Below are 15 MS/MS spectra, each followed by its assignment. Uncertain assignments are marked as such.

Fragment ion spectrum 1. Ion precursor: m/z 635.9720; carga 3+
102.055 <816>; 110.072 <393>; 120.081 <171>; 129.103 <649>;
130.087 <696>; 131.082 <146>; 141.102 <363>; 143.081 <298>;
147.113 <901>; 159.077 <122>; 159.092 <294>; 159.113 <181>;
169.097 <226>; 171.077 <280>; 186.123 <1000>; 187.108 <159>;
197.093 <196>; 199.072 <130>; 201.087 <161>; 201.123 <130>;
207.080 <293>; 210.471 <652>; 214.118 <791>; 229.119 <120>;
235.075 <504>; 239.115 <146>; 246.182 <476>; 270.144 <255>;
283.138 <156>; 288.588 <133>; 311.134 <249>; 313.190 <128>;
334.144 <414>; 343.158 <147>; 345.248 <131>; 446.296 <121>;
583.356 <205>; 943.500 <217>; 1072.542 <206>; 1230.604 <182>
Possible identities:
  M[Oxidation]SVNVESAESSWHTVVK (99%)
Mods: oxidation on M1 | Residues the ladder does not order: M1-S2, N4-E6, S7-A8, S10-W12
Fragment ions:
* 147.113 = y1
* 246.182 = y2
* 345.248 = y3
* 446.296 = y4
* 583.356 = y5
* 943.500 = y8
* 1072.542 = y9
* 1230.604 = y11
* 235.075 = b2
* 334.144 = b3
* 129.103 = y1-H2O
* 130.087 = y1-NH3
* 171.077 = b2-CH4SO
* 270.144 = b3-CH4SO
* 207.080 = a2
* 343.158 = int(NVE)
* 102.055 = immonium E
* 110.072 = immonium H
* 159.092 = immonium W

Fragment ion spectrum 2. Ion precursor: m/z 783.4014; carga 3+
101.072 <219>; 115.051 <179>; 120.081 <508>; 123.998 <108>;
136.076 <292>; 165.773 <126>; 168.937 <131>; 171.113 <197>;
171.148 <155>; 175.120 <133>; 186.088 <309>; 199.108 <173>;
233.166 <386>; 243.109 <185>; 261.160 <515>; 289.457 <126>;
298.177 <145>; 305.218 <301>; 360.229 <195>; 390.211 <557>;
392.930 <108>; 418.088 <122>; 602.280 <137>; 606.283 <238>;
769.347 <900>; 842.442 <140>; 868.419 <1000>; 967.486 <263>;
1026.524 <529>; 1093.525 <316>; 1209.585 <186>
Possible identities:
  TPVPGLFEANIGGQVVYTDASGR (90%)
Mods: none | Residues the ladder does not order: T1-P2, P4-N10, G12-Q14, T18-D19, A20-G22
Fragment ions:
* 175.120 = y1
* 390.211 = y4
* 606.283 = y6
* 769.347 = y7
* 868.419 = y8
* 967.486 = y9
* 1209.585 = y12
* 199.108 = b2
* 298.177 = b3
* 1026.524 = b10
* 171.113 = a2
* 115.051 = int(GG)
* 186.088 = int(AN)
* 233.166 = int(LF-CO)
* 243.109 = int(GGQ)
* 261.160 = int(LF)
* 101.072 = immonium Q
* 120.081 = immonium F
* 136.076 = immonium Y

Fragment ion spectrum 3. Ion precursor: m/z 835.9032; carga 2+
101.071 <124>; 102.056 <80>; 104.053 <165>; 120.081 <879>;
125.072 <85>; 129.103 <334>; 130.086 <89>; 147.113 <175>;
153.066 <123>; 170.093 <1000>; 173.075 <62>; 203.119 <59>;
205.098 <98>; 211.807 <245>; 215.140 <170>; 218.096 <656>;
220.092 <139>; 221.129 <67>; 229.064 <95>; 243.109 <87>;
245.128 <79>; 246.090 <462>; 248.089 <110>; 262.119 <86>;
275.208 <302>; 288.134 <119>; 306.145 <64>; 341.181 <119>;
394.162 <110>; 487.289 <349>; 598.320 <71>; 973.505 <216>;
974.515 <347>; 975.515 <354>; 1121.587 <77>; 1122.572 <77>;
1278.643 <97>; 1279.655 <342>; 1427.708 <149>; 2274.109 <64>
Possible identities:
  NMFGTFPFNQPDKK (90%)
Mods: none | Residues the ladder does not order: N1-M2, G4-F6, P7-Q10, P11-D12
Fragment ions:
* 147.113 = y1
* 275.208 = y2
* 487.289 = y4
* 973.505 = y8
* 1278.643 = y11
* 246.090 = b2
* 129.103 = y1-H2O
* 130.086 = y1-NH3
* 598.320 = y5-NH3
* 229.064 = b2-NH3
* 218.096 = a2
* 205.098 = int(FG)
* 243.109 = int(NQ)
* 245.128 = int(FP)
* 262.119 = int(FN)
* 288.134 = int(FGT-H2O)
* 306.145 = int(FGT)
* 341.181 = int(PDK)
* 101.071 = immonium Q
* 104.053 = immonium M
* 120.081 = immonium F

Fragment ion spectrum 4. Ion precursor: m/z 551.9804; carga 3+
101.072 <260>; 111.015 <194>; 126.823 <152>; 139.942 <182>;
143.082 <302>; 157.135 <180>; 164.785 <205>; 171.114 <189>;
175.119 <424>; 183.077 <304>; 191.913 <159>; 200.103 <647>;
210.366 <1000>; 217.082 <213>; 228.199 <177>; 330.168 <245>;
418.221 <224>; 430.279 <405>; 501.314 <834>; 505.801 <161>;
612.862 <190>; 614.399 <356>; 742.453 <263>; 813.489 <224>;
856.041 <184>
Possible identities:
  AQSELAVAAAQLAAIAR (90%)
Mods: none | Residues the ladder does not order: A1-Q2, S3-A9, A14-A16
Fragment ions:
* 175.119 = y1
* 430.279 = y4
* 501.314 = y5
* 614.399 = y6
* 742.453 = y7
* 813.489 = y8
* 200.103 = b2
* 183.077 = b2-NH3
* 143.082 = int(AA)
* 171.114 = int(AV)
* 217.082 = int(SE)
* 330.168 = int(SEL)
* 101.072 = immonium Q

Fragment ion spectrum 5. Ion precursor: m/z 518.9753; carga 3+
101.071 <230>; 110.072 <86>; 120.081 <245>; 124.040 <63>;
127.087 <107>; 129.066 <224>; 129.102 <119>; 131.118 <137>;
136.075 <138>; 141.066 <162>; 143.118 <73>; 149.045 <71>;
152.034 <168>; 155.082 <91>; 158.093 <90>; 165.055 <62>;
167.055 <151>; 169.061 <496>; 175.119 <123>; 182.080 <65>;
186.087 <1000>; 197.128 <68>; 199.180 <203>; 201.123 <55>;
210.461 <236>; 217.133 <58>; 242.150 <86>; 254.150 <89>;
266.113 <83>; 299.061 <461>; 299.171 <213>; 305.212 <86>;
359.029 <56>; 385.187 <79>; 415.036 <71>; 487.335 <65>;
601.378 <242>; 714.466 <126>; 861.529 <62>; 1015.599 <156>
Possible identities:
  GQLLQGPFLNALRK (99%)
Mods: none | Residues the ladder does not order: G1-Q2, L4-Q5, G6-P7, A11-K14
Fragment ions:
* 487.335 = y4
* 601.378 = y5
* 714.466 = y6
* 861.529 = y7
* 1015.599 = y9
* 186.087 = b2
* 299.171 = b3
* 129.102 = y1-H2O
* 169.061 = b2-NH3
* 158.093 = a2
* 127.087 = int(GP-CO)
* 155.082 = int(GP)
* 242.150 = int(QL)
* 101.071 = immonium Q
* 120.081 = immonium F

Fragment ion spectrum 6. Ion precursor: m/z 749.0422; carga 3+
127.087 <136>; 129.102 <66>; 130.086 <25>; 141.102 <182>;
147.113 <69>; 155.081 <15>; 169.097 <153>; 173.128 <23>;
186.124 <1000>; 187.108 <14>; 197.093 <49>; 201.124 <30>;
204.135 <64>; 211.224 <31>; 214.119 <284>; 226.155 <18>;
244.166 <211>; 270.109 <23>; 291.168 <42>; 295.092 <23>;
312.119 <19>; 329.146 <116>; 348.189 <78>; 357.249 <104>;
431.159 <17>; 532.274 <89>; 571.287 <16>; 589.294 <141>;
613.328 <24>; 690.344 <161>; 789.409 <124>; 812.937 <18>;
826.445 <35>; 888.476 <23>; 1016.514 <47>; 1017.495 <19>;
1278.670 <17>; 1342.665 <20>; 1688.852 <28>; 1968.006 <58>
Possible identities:
  NVDLDLRPGEM[Oxidation]TVVTGPSGSGK (99%)
Mods: oxidation on M11 | Residues the ladder does not order: N1-V2, L4-D5, L6-R7, P8-T12, P17-S18
Fragment ions:
* 147.113 = y1
* 204.135 = y2
* 291.168 = y3
* 348.189 = y4
* 532.274 = y6
* 589.294 = y7
* 690.344 = y8
* 789.409 = y9
* 888.476 = y10
* 1688.852 = y17
* 1016.514 = y20(2+)
* 214.119 = b2
* 329.146 = b3
* 826.445 = b7
* 129.102 = y1-H2O
* 130.086 = y1-NH3
* 187.108 = y2-NH3
* 571.287 = y7-H2O
* 1968.006 = y20-CH4SO
* 197.093 = b2-NH3
* 312.119 = b3-NH3
* 186.124 = a2
* 127.087 = int(PG-CO)
* 155.081 = int(PG)
* 173.128 = int(TV-CO)
* 201.124 = int(TV)
* 431.159 = int(PGEM[Oxidation])

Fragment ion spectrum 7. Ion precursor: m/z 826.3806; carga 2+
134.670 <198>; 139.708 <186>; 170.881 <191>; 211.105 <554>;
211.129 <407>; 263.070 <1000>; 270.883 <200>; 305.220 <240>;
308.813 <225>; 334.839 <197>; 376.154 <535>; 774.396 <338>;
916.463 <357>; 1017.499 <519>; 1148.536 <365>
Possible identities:
  M[Oxidation]DLQMTAAGQSAGQAR (90%)
Mods: oxidation on M1 | Residues the ladder does not order: M1-D2, G9-R16
Fragment ions:
* 774.396 = y8
* 916.463 = y10
* 1017.499 = y11
* 1148.536 = y12
* 263.070 = b2
* 376.154 = b3

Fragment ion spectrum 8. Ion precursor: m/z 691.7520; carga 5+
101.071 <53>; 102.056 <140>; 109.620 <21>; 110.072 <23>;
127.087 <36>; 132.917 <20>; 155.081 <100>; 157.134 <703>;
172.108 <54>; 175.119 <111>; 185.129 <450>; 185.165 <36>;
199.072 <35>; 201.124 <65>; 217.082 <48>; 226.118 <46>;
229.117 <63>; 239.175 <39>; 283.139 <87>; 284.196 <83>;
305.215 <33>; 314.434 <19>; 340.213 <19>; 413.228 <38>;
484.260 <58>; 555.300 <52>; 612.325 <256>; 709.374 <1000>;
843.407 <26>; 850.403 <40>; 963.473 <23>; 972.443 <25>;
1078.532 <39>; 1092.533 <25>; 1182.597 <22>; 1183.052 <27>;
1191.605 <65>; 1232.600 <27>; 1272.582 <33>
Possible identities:
  ALVEGEQVHAVELPGQPDRYELSEVPGAATHR (90%)
Mods: none | Residues the ladder does not order: A1-L2, E4-V25, T30-H31
Fragment ions:
* 175.119 = y1
* 413.228 = y3
* 484.260 = y4
* 555.300 = y5
* 612.325 = y6
* 709.374 = y7
* 185.129 = b2
* 284.196 = b3
* 157.134 = a2
* 127.087 = int(PG-CO)
* 155.081 = int(PG)
* 199.072 = int(SE-H2O)
* 201.124 = int(LS)
* 217.082 = int(SE)
* 226.118 = int(QP)
* 229.117 = int(VE)
* 283.139 = int(PGQ)
* 101.071 = immonium Q
* 102.056 = immonium E
* 110.072 = immonium H

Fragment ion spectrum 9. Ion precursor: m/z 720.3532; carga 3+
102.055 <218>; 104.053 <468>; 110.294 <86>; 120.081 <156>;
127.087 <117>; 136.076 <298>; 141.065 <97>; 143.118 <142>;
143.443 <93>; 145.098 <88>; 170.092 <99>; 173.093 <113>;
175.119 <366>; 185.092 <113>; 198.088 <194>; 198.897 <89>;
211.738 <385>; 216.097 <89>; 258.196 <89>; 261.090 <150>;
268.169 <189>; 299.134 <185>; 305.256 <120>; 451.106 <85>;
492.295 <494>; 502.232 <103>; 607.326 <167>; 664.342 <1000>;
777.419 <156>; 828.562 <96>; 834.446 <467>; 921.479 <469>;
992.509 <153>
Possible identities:
  GGTTYAALTAMEASGIGDAFVR (90%)
Mods: none | Residues the ladder does not order: G1-T3, T4-E12, A19-V21
Fragment ions:
* 175.119 = y1
* 492.295 = y4
* 607.326 = y5
* 664.342 = y6
* 777.419 = y7
* 834.446 = y8
* 921.479 = y9
* 992.509 = y10
* 216.097 = b3
* 198.088 = b3-H2O
* 299.134 = b4-H2O
* 145.098 = int(TA-CO)
* 173.093 = int(TA)
* 261.090 = int(ME)
* 102.055 = immonium E
* 104.053 = immonium M
* 120.081 = immonium F
* 136.076 = immonium Y

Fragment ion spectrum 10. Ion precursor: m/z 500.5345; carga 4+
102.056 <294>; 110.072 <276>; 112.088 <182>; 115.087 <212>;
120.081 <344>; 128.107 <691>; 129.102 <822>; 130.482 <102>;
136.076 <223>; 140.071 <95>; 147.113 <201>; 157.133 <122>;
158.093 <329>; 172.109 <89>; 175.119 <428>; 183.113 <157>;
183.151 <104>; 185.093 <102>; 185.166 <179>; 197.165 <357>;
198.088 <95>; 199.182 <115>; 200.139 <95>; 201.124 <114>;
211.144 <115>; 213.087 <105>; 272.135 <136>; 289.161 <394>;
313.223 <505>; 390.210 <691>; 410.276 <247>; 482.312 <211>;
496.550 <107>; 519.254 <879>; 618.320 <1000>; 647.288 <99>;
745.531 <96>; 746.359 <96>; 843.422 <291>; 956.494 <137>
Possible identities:
  KALPPLPHGPM[Oxidation]ILVETGGR (90%)
Mods: oxidation on M11 | Residues the ladder does not order: K1-A2, P5-L13
Fragment ions:
* 175.119 = y1
* 289.161 = y3
* 390.210 = y4
* 519.254 = y5
* 618.320 = y6
* 200.139 = b2
* 313.223 = b3
* 410.276 = b4
* 158.093 = y1-NH3
* 272.135 = y3-NH3
* 183.113 = b2-NH3
* 183.151 = int(LP-CO)
* 211.144 = int(LP)
* 102.056 = immonium E
* 110.072 = immonium H
* 112.088 = immonium R-NH3

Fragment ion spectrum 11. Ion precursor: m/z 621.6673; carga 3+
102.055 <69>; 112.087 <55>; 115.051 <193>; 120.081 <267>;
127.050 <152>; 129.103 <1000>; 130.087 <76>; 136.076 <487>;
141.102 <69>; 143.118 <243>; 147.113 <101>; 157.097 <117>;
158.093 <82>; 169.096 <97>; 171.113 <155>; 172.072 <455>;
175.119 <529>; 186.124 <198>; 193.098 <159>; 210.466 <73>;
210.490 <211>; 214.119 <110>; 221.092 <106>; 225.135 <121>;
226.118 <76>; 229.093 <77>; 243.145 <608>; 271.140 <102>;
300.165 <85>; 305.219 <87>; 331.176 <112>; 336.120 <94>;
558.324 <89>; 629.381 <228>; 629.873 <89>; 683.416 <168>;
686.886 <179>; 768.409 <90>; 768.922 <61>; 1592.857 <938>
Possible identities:
  GGGVGYDFSAIRPAGALVR (90%)
Mods: none | Residues the ladder does not order: F8-R12, P13-V18
Fragment ions:
* 175.119 = y1
* 683.416 = y7
* 629.381 = y12(2+)
* 686.886 = y13(2+)
* 768.409 = y14(2+)
* 1592.857 = y15
* 115.051 = b2
* 172.072 = b3
* 271.140 = b4
* 158.093 = y1-NH3
* 243.145 = a4
* 129.103 = int(GV-CO)
* 141.102 = int(PA-CO)
* 157.097 = int(GV)
* 169.096 = int(PA)
* 193.098 = int(GY-CO)
* 214.119 = int(GGV)
* 221.092 = int(GY)
* 226.118 = int(PAG)
* 336.120 = int(GYD)
* 112.087 = immonium R-NH3
* 120.081 = immonium F
* 136.076 = immonium Y

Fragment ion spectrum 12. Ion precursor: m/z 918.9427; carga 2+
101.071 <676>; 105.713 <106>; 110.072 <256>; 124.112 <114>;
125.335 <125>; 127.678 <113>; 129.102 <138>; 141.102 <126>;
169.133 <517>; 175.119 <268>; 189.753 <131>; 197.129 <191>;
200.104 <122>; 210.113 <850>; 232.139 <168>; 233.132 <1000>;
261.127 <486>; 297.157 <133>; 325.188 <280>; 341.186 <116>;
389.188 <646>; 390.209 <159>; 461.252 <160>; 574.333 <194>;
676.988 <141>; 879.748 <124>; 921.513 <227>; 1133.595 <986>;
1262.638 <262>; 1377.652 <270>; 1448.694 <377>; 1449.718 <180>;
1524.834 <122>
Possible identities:
  M[Oxidation]LQADEPDTFVLATNR (99%)
Mods: oxidation on M1 | Residues the ladder does not order: M1-L2, P7-D8, T9-V11, T14-N15
Fragment ions:
* 175.119 = y1
* 390.209 = y3
* 461.252 = y4
* 574.333 = y5
* 921.513 = y8
* 1133.595 = y10
* 1262.638 = y11
* 1377.652 = y12
* 1448.694 = y13
* 261.127 = b2
* 389.188 = b3
* 197.129 = b2-CH4SO
* 325.188 = b3-CH4SO
* 233.132 = a2
* 200.104 = int(QA)
* 101.071 = immonium Q

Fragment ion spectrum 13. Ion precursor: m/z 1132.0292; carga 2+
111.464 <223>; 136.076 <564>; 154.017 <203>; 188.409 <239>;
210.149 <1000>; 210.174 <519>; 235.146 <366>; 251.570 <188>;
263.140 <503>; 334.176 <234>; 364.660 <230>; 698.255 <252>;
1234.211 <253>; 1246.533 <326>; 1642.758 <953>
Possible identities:
  YVAEGTPTVVFGGEEYGTGSSR (60%)
Fragment ions:
* 1246.533 = y12
* 1642.758 = y16
* 263.140 = b2
* 334.176 = b3
* 235.146 = a2
* 136.076 = immonium Y

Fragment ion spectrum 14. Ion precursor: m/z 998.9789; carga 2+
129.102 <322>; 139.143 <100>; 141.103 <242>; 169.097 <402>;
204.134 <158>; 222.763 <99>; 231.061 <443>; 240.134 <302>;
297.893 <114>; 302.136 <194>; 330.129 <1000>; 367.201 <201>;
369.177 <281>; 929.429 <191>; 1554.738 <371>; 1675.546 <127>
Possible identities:
  DDVLPAAESVAGSAEFAYGK (90%)
Mods: none | Residues the ladder does not order: P5-A11, G12-A17, G19-K20
Fragment ions:
* 204.134 = y2
* 367.201 = y3
* 929.429 = y9
* 1554.738 = y16
* 231.061 = b2
* 330.129 = b3
* 129.102 = y1-H2O
* 302.136 = a3
* 141.103 = int(PA-CO)
* 169.097 = int(PA)
* 240.134 = int(PAA)
* 369.177 = int(PAAE)

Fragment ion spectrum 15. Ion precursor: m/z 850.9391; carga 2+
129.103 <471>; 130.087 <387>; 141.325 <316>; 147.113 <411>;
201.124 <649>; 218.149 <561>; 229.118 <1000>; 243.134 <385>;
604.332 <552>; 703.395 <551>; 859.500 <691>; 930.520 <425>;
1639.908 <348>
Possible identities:
  LDLEGNEAGVVSLADAK (90%)
Mods: none | Residues the ladder does not order: L1-D2, L3-E7, G9-V10, S12-D15
Fragment ions:
* 147.113 = y1
* 218.149 = y2
* 604.332 = y6
* 703.395 = y7
* 859.500 = y9
* 930.520 = y10
* 229.118 = b2
* 129.103 = y1-H2O
* 130.087 = y1-NH3
* 201.124 = a2
* 243.134 = int(LE)

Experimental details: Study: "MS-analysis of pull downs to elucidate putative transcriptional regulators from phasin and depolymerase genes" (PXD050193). In terms of species, the sample is from Cupriavidus necator H16. Peptides were generated by digestion with trypsin. Instrument: Q Exactive HF. Fragment peaks have been charge-reduced to 1+ wherever their charge could be determined.